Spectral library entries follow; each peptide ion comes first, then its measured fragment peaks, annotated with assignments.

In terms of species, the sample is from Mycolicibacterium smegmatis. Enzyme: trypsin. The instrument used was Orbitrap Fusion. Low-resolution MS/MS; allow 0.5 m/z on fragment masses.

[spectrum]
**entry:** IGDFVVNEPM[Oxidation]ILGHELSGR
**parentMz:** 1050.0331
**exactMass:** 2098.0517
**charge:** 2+
129.09 523
130.09 470
136.05 367
147.25 270
175.22 735 [y1]
185.15 359
200.16 363
211.19 297
233.26 297
235.08 324
243.26 314
246.14 268
247.27 289
258.13 296 [a3]
286.11 774 [b3]
303.23 382
313.14 297
319.17 422 [y3]
320.14 285
340.16 295
343.20 303
375.23 273
387.96 362
391.17 367
397.25 271
405.24 481 [a4]
419.29 535
432.16 276 [y4]
433.21 505 [b4]
471.16 350
486.21 334
487.30 274
489.31 302
504.25 528 [a5]
518.20 431
532.22 480 [b5]
553.54 263
603.25 273
613.35 470 [b6-H2O or y11^2+]
654.44 291
671.66 307
703.34 328
728.01 280
730.45 329
755.40 680 [y7]
756.33 284 [y7 M+1]
766.95 375
802.24 282
807.48 264
829.03 282
868.54 333 [y8]
872.35 328
893.79 293
916.28 279
950.03 285
987.62 264
1052.31 409
1055.46 294
1064.52 330
1082.68 265
1161.58 999
1162.60 346
1225.62 647 [y11]
1279.65 360
ID confidence: secure, 99%

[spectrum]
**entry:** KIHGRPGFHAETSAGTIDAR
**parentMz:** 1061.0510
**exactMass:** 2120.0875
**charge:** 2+
175.07 189 [y1]
246.19 999 [y2]
247.26 101
272.16 47
309.09 56
361.24 58
401.62 41
408.41 54 [a4]
423.13 45
452.38 55
474.24 50 [y4]
475.30 58
493.01 108
520.66 63
546.53 266 [y11^2+]
552.19 242
557.10 65
568.67 381
580.74 153
592.45 90 [b5]
611.31 64
615.15 199 [y12^2+ or y6-NH3]
625.55 246
645.82 117
651.14 133
666.89 261
687.97 62
693.88 63
703.73 44
717.38 44
721.00 99
758.87 50
766.37 59
778.32 49
779.27 87
789.48 86
852.41 66
861.50 79
868.69 77
889.57 148
914.62 274
915.66 77
932.65 83
935.56 116
938.59 101 [b18^2+]
966.03 86
987.49 110
988.53 73
1031.63 241
1040.23 217
1044.26 148
1052.78 568
1053.56 144
1118.80 108
1186.97 43
1194.47 57
1195.61 53
1208.41 77
1228.61 55 [y12]
1230.67 79 [b11]
1231.66 71 [b11 M+1]
1232.74 71
1261.70 67
1289.18 58
ID confidence: secure, 99%

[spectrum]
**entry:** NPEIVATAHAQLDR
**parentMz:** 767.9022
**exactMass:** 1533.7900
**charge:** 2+
129.16 101
130.02 139
136.15 104
175.13 422 [y1]
195.10 182 [b2-NH3]
212.13 766 [b2]
213.14 91
227.12 146
232.23 174
233.35 99
243.29 93
285.11 190
305.99 92
307.13 108
323.13 92 [b3-H2O]
324.12 318 [b3-NH3]
326.20 94
340.24 281
341.17 942 [b3]
357.17 108
382.17 104
403.18 89 [y3]
409.21 94
437.23 175 [b4-NH3]
439.35 89
454.21 283 [b4]
480.18 139
497.44 234
498.29 131
499.38 99
512.42 153
536.33 149 [b5-NH3]
541.33 111 [y10^2+]
589.38 133
593.43 103
598.00 147 [y11^2+]
602.39 217 [y5]
604.28 90
621.13 165
622.25 94
653.49 110
679.56 260
693.62 112
701.91 184
704.43 841
711.00 276 [y13^2+]
715.20 104
739.34 528 [y6]
740.35 163 [y6 M+1]
808.41 92
810.53 281 [y7]
859.24 138
907.24 102
911.50 432 [y8]
912.46 128 [y8 M+1]
982.55 999 [y9]
983.50 285 [y9 M+1]
1034.86 115
1081.59 779 [y10]
1082.48 385 [y10 M+1]
1194.71 490 [y11]
1195.80 148 [y11 M+1]
1251.57 180
1323.73 179 [y12]
ID confidence: secure, 99%

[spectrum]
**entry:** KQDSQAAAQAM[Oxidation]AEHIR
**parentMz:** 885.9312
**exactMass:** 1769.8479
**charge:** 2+
129.09 386
149.20 82
175.14 692 [y1]
185.13 86
226.04 129
239.21 150 [b2-H2O]
240.25 175 [b2-NH3]
244.21 140
272.17 455
275.16 116
329.10 80
331.21 126
355.25 149 [b3-NH3]
372.25 221 [b3]
425.31 139 [y3]
426.24 116
496.92 83
500.48 168
507.26 111
523.98 112
529.11 214
554.11 88 [y4]
583.74 149
591.99 112
603.82 140
624.30 146
630.40 137 [a6]
631.56 144
633.17 167
642.60 155
685.12 160
697.43 444
698.49 233
705.70 298
712.99 133
746.37 184
756.34 152
772.58 546 [y6]
779.71 257
808.18 205
836.82 184
844.38 250
845.51 305
854.38 999
857.77 225
877.19 231 [precursor-H2O^2+]
878.15 173
907.53 161
968.70 94
969.77 154
971.59 100 [y8]
972.62 101
978.46 163
979.59 101
1040.16 80
1042.67 119 [y9]
1043.70 195
1049.53 142
1050.71 83
1113.67 239 [y10]
1120.58 112
1121.82 156
1144.45 86
1184.54 213 [y11]
ID confidence: secure, 99%